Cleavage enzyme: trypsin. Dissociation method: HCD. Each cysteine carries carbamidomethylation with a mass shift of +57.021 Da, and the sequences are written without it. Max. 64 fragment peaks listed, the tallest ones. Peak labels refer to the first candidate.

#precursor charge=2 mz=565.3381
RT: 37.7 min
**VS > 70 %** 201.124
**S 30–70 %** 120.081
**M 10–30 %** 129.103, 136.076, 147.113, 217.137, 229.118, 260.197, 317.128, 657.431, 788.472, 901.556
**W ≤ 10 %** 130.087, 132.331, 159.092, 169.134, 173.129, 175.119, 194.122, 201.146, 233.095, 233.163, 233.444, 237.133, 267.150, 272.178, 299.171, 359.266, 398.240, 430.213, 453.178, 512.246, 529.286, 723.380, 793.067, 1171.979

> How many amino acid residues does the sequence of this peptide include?
Peptide length = 10 residues.

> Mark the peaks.
y_1 +K = 147.113 | y_2 +L = 260.197 | y_3 +V = 359.266 | y_6 +NAL = 657.431 | y_7 +M = 788.472 | y_8 +I = 901.556 | b_2 +DI = 229.118 | y_1-H2O = 129.103 | y_1-NH3 = 130.087 | a_2 = 201.124 | int(NAL) = 299.171 | int(MNA) = 317.128 | int(NALV) = 398.240 | int(IMNA) = 430.213

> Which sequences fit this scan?
DIIMNALVLK, 99%

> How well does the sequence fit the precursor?
Calculated m/z: 565.3361; error: +3.5 ppm.

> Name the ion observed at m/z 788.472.
m/z 788.472, ion y_7, the last 7 residues (MNALVLK), charge 1+.

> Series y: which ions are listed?
y1, y2, y3, y6, y7 and y8.